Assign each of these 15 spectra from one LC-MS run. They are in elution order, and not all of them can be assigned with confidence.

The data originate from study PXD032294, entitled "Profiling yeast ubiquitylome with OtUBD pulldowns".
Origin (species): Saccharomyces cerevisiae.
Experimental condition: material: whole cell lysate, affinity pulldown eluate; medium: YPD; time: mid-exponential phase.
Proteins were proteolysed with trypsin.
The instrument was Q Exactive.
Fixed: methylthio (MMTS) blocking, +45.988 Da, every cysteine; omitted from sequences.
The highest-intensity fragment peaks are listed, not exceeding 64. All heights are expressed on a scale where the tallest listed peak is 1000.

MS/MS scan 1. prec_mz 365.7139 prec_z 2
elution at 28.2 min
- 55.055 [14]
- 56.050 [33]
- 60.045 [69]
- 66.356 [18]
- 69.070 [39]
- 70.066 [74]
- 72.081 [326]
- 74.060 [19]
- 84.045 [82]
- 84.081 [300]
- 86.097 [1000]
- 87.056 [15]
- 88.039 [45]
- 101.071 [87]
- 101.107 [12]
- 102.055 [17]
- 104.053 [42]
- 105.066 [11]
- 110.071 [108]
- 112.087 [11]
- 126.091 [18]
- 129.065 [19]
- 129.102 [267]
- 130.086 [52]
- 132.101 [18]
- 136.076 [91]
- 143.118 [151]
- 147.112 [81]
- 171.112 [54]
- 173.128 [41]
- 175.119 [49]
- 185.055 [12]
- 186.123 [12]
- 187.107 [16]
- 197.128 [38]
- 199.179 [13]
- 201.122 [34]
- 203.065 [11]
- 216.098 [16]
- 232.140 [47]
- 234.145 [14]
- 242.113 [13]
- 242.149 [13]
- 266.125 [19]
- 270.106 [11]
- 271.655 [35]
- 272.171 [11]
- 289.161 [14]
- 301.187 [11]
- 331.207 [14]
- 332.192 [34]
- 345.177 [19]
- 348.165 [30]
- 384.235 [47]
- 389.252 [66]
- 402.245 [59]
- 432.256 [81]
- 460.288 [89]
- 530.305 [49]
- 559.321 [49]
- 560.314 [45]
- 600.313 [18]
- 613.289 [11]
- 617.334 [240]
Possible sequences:
1. LGQTVGR: 99%
Mods: none | Chemical formula: C30H55N11O10 | Intensity explained: 54% | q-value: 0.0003 | Stretches of unproven order: none
Peaks accounted for: y1 at 175.119, y2 at 232.140, y3 at 331.207, y4 at 432.256, y5 at 560.314, y6 at 617.334, b2 at 171.112, y5-H2O 2+ at 271.655, y6-NH3 at 600.313, a2 at 143.118, int. TV-CO at 173.128, int. TV at 201.122, immonium V at 72.081, immonium T at 74.060, immonium Q-NH3 at 84.045, immonium L/I at 86.097, immonium Q at 101.071, immonium R-NH3 at 112.087

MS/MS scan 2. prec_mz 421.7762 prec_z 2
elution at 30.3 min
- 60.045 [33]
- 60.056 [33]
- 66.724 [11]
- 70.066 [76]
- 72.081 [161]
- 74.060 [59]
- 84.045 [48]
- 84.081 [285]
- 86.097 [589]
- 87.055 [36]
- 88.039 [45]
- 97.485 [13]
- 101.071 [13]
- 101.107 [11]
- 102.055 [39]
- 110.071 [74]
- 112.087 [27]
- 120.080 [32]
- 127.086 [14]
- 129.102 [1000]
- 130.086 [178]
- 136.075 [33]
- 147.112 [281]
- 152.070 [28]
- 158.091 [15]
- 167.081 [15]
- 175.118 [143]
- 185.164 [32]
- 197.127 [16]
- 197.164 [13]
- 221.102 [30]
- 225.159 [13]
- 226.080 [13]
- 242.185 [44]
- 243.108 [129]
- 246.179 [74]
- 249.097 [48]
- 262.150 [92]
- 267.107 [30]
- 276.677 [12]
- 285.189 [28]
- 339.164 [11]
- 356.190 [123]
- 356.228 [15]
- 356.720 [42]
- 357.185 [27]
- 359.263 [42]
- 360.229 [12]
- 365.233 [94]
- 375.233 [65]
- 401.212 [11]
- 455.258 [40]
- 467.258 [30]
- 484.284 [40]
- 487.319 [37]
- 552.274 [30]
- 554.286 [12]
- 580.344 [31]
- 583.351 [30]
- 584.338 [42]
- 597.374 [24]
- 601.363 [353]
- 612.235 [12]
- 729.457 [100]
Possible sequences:
1. LKNQIVK: 99%
Mods: none | Chemical formula: C38H71N11O10 | Intensity explained: 76% | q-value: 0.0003 | Stretches of unproven order: none
Peaks accounted for: y1 at 147.112, y2 at 246.179, y3 at 359.263, y4 at 487.319, y5 at 601.363, y6 at 729.457, y6 2+ at 365.233, b2 at 242.185, b3 at 356.228, b4 at 484.284, b5 at 597.374, y1-H2O at 129.102, y1-NH3 at 130.086, y5-NH3 at 584.338, y6-NH3 2+ at 356.720, b2-NH3 at 225.159, b4-NH3 at 467.258, b5-NH3 at 580.344, int. NQ at 243.108, int. NQI at 356.190, int. NQIV at 455.258, immonium V at 72.081, immonium Q-NH3 at 84.045, immonium K-NH3 at 84.081, immonium L/I at 86.097, immonium N at 87.055, immonium Q at 101.071, immonium K at 101.107

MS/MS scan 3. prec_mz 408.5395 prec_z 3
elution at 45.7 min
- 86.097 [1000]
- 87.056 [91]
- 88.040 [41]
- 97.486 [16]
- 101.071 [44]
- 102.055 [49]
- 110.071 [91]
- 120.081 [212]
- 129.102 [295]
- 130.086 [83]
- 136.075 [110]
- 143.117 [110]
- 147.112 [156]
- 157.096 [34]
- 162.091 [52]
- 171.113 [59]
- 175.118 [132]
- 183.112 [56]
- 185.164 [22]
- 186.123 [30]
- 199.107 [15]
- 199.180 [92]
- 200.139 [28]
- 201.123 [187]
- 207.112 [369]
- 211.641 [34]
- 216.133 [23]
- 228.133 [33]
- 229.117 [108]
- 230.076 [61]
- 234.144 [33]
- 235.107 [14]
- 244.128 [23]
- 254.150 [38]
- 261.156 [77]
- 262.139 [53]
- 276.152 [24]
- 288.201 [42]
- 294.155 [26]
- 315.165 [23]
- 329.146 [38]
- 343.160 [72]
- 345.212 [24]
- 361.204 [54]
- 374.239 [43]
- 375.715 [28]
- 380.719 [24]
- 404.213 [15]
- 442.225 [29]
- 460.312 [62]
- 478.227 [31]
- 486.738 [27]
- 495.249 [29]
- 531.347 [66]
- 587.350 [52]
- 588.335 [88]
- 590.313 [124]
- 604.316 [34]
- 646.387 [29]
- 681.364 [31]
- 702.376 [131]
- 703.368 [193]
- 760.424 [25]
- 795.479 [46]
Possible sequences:
1. GLHYSEDFKK: 40%
2. ACRAQGIDKSK picked at isotope +1: 5%
3. something unlisted: 55%
The evidence is split between these peptides.
Peaks accounted for for the first candidate: y1 at 147.112, y3 2+ at 211.641, b2 at 171.113, y1-H2O at 129.102, y1-NH3 at 130.086, a2 at 143.117, immonium L/I at 86.097, immonium D at 88.040, immonium E at 102.055, immonium H at 110.071, immonium F at 120.081, immonium Y at 136.075

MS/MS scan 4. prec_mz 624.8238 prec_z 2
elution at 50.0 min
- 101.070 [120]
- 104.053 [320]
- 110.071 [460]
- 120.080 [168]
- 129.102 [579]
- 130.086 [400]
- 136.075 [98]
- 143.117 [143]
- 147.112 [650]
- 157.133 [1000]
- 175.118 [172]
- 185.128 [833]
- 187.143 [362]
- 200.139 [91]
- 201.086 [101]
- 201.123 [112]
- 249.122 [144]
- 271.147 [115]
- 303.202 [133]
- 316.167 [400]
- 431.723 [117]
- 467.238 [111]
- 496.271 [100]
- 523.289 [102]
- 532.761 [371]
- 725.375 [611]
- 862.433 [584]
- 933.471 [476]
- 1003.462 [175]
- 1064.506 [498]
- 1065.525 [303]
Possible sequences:
1. AIMAHTTGYGVK: 99%
Mods: none | Chemical formula: C55H89N15O16S | Intensity explained: 80% | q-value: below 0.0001 | Stretches of unproven order: A1-I2, G8-Y9
Peaks accounted for: y1 at 147.112, y3 at 303.202, y5 at 523.289, y7 at 725.375, y8 at 862.433, y8 2+ at 431.723, y9 at 933.471, y9 2+ at 467.238, y10 at 1064.506, y10 2+ at 532.761, b2 at 185.128, b3 at 316.167, b10 at 1003.462, y1-H2O at 129.102, y1-NH3 at 130.086, a2 at 157.133, immonium M at 104.053, immonium H at 110.071, immonium Y at 136.075

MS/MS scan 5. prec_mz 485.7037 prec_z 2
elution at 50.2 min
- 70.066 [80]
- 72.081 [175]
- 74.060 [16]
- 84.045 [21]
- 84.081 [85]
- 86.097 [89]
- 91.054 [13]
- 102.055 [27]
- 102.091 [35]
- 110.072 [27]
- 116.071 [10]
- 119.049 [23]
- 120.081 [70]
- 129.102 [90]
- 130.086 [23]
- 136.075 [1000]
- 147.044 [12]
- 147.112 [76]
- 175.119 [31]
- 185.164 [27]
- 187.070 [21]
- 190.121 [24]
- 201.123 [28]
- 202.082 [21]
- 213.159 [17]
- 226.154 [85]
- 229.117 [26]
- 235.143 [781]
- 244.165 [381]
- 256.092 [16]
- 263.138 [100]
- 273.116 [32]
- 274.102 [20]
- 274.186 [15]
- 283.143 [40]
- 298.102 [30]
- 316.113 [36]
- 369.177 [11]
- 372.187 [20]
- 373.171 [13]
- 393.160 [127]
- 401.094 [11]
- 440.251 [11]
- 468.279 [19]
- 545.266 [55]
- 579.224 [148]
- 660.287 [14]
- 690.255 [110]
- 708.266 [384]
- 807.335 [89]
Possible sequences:
1. YVEGECPK: 99%
Mods: only the fixed ones | Chemical formula: C41H63N9O14S2 | Intensity explained: 85% | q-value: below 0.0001 | Stretches of unproven order: G4-E5
Peaks accounted for: y1 at 147.112, y2 at 244.165, y3 at 393.160, y5 at 579.224, y6 at 708.266, y7 at 807.335, b2 at 263.138, y1-H2O at 129.102, y1-NH3 at 130.086, y2-H2O at 226.154, y6-H2O at 690.255, a2 at 235.143, int. EG at 187.070, int. VE-CO at 201.123, int. VE at 229.117, int. EGE-H2O at 298.102, int. EGE at 316.113, immonium P at 70.066, immonium V at 72.081, immonium E-H2O at 84.045, immonium K-NH3 at 84.081, immonium E at 102.055, immonium Y at 136.075

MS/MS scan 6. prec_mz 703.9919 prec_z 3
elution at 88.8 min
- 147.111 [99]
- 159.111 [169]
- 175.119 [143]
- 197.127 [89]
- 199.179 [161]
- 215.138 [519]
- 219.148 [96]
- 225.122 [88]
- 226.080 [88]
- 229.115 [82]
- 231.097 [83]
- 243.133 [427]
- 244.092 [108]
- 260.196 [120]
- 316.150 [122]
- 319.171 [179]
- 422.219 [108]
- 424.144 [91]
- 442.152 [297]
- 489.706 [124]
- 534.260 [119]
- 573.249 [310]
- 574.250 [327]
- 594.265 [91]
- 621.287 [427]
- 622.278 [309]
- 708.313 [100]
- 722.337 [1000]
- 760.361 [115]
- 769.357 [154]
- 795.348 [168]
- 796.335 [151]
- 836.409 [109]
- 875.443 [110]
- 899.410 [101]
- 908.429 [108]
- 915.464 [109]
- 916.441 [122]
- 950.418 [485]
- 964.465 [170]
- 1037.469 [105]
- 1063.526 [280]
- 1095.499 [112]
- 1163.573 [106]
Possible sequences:
1. ENTDLPPSYEEITSTNGSR: 90%
Mods: none | Chemical formula: C87H136N24O37 | Intensity explained: 40% | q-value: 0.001 | Stretches of unproven order: E1-N2, T3-L5, P6-E10, E11-I12, T15-N16, G17-S18
Peaks accounted for: y1 at 175.119, y3 at 319.171, y5 at 534.260, y6 at 621.287, y7 at 722.337, y9 at 964.465, y14 2+ at 769.357, b2 at 244.092, b5 at 573.249, b2-H2O at 226.080, b4-H2O at 442.152, int. PPSYE at 574.250

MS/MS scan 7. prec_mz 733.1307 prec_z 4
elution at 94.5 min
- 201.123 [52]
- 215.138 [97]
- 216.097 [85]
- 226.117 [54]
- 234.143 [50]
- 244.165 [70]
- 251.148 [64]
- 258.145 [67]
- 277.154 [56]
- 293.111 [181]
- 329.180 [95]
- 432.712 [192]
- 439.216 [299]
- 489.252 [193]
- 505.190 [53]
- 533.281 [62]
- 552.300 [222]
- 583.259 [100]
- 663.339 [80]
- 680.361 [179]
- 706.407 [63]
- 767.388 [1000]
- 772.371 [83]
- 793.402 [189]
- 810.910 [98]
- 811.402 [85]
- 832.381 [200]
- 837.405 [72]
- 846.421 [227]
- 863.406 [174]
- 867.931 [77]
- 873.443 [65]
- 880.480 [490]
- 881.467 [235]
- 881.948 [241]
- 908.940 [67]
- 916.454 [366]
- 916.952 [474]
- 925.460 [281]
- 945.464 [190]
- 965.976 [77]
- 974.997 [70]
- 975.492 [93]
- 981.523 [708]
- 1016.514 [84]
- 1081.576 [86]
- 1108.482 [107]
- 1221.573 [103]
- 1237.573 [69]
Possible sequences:
1. KVLHIDKQDHYGGEAASVTLSQLYEK: 90%
Mods: none | Chemical formula: C130H205N35O42 | Intensity explained: 71% | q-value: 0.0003 | Stretches of unproven order: K1-E14, Y24-K26
Peaks accounted for: y3 at 439.216, y4 at 552.300, y5 at 680.361, y6 at 767.388, y7 at 880.480, y8 at 981.523, b14 2+ at 810.910, b15 2+ at 846.421, b16 2+ at 881.948, b17 2+ at 925.460, b18 2+ at 974.997, b22 3+ at 793.402, y2-H2O at 258.145, y5-NH3 at 663.339, b16-NH3 2+ at 873.443, b17-H2O 2+ at 916.454, b17-NH3 2+ at 916.952, b18-H2O 2+ at 965.976, b19-H2O 2+ at 1016.514, int. VT at 201.123, int. TL at 215.138, int. SQ at 216.097, int. LH at 251.148, int. LY at 277.154, int. YE at 293.111, int. LSQ at 329.180, b18 2+ M+1 at 975.492

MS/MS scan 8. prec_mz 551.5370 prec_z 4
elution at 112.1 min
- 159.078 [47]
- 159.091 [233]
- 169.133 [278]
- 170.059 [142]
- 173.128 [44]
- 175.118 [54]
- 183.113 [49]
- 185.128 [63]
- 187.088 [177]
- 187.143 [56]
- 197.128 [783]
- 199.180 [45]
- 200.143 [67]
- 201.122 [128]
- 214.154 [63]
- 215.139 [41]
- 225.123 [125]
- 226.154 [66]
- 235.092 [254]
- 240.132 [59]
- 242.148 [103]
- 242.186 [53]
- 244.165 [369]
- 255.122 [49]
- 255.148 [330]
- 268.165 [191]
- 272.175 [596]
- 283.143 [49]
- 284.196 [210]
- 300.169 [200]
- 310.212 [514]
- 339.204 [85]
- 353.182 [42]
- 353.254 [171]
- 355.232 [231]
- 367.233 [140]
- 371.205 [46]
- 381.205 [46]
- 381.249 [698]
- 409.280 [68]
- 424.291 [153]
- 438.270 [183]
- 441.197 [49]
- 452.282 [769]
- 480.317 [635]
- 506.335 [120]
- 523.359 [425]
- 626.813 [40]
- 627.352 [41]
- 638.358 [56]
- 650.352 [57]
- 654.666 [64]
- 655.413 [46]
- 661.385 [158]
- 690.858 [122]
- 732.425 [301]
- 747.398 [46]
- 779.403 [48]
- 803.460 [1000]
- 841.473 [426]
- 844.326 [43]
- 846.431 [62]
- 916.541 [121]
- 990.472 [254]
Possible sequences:
1. (pyro)-QLQEDILKEENELKEHPK: 90%
Mods: cyclisation to pyroglutamate on the N-terminus | Chemical formula: C96H155N25O34 | Intensity explained: 14% | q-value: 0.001 | Stretches of unproven order: Q1-L2, E4-I6, E9-L13, K14-H16, P17-K18
Peaks accounted for: y2 at 244.165, y5 at 638.358, y10 2+ at 626.813, y11 2+ at 690.858, y12 2+ at 747.398, b2 at 225.123, b3 at 353.182, y2-H2O at 226.154, a2 at 197.128

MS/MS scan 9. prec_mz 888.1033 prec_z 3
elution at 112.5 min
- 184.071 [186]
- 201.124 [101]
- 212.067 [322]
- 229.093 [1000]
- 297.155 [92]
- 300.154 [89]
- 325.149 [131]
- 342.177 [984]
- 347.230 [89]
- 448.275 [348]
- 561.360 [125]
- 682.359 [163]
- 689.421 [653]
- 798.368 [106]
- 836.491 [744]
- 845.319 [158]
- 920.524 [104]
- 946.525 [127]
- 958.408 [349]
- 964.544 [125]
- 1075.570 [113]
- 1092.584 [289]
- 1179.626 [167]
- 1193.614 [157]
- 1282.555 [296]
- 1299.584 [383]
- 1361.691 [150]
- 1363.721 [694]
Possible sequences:
1. NNLLDDKENQDPSSQQFGALTSIK: 90%
Mods: none | Chemical formula: C112H180N32O43 | Intensity explained: 83% | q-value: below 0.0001 | Stretches of unproven order: L4-D11, P12-S13, G18-A19, S22-K24
Peaks accounted for: y3 at 347.230, y4 at 448.275, y5 at 561.360, y7 at 689.421, y8 at 836.491, y9 at 964.544, y10 at 1092.584, y11 at 1179.626, y13 at 1363.721, y13 2+ at 682.359, b2 at 229.093, b3 at 342.177, b11 at 1299.584, y9-H2O at 946.525, y10-NH3 at 1075.570, b2-NH3 at 212.067, b3-NH3 at 325.149, b11-NH3 at 1282.555, int. SI at 201.124

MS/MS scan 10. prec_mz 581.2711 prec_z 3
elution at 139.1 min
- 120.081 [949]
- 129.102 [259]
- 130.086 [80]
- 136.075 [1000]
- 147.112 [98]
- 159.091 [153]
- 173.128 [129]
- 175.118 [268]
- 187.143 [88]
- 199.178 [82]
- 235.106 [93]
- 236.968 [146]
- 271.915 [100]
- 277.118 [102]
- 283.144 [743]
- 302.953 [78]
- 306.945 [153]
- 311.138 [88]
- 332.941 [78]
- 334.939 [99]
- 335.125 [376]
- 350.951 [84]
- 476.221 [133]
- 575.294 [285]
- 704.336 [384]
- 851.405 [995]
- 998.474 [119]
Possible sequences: no reliable match

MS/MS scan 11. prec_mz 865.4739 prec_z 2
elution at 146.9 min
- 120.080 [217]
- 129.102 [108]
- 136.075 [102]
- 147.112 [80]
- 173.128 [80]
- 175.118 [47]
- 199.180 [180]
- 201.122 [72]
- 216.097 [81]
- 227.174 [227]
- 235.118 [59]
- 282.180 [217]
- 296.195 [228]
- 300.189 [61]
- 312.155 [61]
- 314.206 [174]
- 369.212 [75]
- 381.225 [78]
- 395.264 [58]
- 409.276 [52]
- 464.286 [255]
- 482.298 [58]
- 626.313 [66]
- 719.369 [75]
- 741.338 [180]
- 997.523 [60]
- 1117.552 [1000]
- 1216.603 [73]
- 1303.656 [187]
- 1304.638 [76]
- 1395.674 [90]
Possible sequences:
1. LLSISVPSDVNIDVMK: 90%
Mods: none | Chemical formula: C76H132N18O25S | Intensity explained: 66% | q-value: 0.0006 | Stretches of unproven order: P7-V10, N11-M15
Peaks accounted for: y1 at 147.112, y6 at 719.369, y10 at 1117.552, y11 at 1216.603, y12 at 1303.656, b2 at 227.174, b3 at 314.206, y1-H2O at 129.102, b3-H2O at 296.195, b4-H2O at 409.276, a2 at 199.180, int. LS-CO at 173.128, int. LS at 201.122, int. ISV-H2O at 282.180, int. ISV at 300.189, int. PSDVNI at 626.313

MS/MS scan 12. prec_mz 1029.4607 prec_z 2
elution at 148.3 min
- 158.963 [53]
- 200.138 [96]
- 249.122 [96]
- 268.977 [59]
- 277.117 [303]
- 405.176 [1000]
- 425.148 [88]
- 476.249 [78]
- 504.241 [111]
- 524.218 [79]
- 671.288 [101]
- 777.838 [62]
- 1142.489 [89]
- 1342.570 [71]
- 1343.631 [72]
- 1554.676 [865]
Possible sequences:
1. FEQVPDSLDDQIFVCEK: 90%
Mods: only the fixed ones | Chemical formula: C90H136N20O31S2 | Intensity explained: 89% | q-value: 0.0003 | Stretches of unproven order: F1-E2, P5-L8, D9-I12, C15-K17
Peaks accounted for: y3 at 425.148, y4 at 524.218, y5 at 671.288, y9 at 1142.489, y13 at 1554.676, y13 2+ at 777.838, b2 at 277.117, b3 at 405.176, b4 at 504.241, a2 at 249.122, a4 at 476.249

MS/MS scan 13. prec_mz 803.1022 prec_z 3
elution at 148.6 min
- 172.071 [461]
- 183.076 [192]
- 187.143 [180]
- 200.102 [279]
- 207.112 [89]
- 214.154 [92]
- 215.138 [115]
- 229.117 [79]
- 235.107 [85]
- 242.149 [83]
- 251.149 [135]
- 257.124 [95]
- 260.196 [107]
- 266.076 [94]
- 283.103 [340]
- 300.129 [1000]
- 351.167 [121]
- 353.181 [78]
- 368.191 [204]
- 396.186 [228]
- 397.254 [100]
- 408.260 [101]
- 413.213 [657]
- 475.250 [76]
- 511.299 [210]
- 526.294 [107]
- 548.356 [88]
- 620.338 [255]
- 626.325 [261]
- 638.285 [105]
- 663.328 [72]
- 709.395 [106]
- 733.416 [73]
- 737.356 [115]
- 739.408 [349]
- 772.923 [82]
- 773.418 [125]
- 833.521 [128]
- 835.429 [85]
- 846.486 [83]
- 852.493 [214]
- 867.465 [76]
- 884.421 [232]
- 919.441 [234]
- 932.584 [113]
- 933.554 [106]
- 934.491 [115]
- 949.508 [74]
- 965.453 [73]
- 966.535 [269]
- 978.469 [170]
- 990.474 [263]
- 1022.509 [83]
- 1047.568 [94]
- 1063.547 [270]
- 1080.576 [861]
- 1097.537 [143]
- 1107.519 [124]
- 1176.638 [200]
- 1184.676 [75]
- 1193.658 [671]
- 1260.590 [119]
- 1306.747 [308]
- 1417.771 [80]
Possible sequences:
1. HIAIILTAVEENIAGQATNDVSK: 90%
Mods: none | Chemical formula: C104H175N29O36 | Intensity explained: 12% | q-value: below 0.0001 | Stretches of unproven order: H1-I2, A3-I5, L6-A8, E10-I13, Q16-A17, T18-K23
Peaks accounted for: y6 at 663.328, y9 at 919.441, y10 at 990.474, b2 at 251.149, b5 at 548.356, b8 at 833.521, b9 at 932.584, b13 at 1417.771, b13 2+ at 709.395, b15 2+ at 773.418, b8-H2O 2+ at 408.260

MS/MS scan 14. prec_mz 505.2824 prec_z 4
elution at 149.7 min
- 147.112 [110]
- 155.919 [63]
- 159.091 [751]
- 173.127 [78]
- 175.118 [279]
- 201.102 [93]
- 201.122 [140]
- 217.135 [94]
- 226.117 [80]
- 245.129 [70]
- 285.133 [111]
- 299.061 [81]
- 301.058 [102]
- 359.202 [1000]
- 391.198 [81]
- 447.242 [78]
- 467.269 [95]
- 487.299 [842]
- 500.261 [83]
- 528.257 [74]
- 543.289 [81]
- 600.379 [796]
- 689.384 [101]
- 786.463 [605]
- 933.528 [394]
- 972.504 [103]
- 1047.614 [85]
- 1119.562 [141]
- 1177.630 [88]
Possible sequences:
1. IDKFHSIMLFWLKPSR: 99%
Mods: none | Chemical formula: C97H148N24O21S | Intensity explained: 84% | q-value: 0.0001 | Stretches of unproven order: I1-H5, S6-M8, P14-S15
Peaks accounted for: y1 at 175.118, y3 at 359.202, y4 at 487.299, y5 at 600.379, y6 at 786.463, y7 at 933.528, y7 2+ at 467.269, y11 2+ at 689.384, b8 at 972.504, b9 2+ at 543.289, y2-NH3 at 245.129, a2 at 201.122, int. FH at 285.133, int. DKF at 391.198, int. KFHS at 500.261, int. DKFH at 528.257, immonium W at 159.091

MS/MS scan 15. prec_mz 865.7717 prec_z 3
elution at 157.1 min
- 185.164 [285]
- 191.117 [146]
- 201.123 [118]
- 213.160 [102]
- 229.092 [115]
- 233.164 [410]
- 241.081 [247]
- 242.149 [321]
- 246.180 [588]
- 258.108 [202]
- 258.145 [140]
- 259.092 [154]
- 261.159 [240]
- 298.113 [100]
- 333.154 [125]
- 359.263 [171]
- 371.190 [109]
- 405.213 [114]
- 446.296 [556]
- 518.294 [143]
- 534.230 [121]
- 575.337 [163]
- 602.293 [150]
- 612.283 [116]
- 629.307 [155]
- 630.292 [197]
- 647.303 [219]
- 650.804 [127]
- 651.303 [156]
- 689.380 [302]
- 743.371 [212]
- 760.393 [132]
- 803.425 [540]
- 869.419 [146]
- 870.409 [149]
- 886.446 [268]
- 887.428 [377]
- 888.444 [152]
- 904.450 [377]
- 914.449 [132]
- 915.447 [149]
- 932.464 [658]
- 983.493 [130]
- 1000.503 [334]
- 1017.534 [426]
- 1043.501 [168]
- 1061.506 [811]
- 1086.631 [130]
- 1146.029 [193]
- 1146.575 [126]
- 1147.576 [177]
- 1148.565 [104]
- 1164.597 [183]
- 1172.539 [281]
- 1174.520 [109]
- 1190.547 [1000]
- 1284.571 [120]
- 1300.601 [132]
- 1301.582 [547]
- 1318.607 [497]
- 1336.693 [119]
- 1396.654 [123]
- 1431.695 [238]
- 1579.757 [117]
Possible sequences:
1. FANNSLLSGIFLQEEENNESIVK: 99%
Mods: none | Chemical formula: C114H179N29O40 | Intensity explained: 83% | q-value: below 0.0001 | Stretches of unproven order: F1-N3, N4-S5, S8-G9, V22-K23
Peaks accounted for: y2 at 246.180, y3 at 359.263, y4 at 446.296, y5 at 575.337, y6 at 689.380, y7 at 803.425, y8 at 932.464, y9 at 1061.506, y10 at 1190.547, y11 at 1318.607, y12 at 1431.695, b3 at 333.154, b5 at 534.230, b7 at 760.393, b9 at 904.450, b10 at 1017.534, b11 at 1164.597, y8-H2O at 914.449, y8-NH3 at 915.447, y9-H2O at 1043.501, y10-H2O at 1172.539, y11-H2O at 1300.601, y11-NH3 at 1301.582, y11-H2O 2+ at 650.804, b6-H2O at 629.307, b7-NH3 at 743.371, b9-H2O at 886.446, b9-NH3 at 887.428, b10-NH3 at 1000.503, b11-NH3 at 1147.576, a2 at 191.117, int. IV-CO at 185.164, int. SL at 201.123, int. IV at 213.160, int. NN at 229.092, int. IF-CO at 233.164, int. EE-H2O at 241.081, int. LQ at 242.149, int. QE at 258.108, int. LSG at 258.145, int. EE at 259.092, int. IF at 261.159, int. LQE at 371.190, int. SGIF at 405.213, y11-H2O 2+ M+1 at 651.303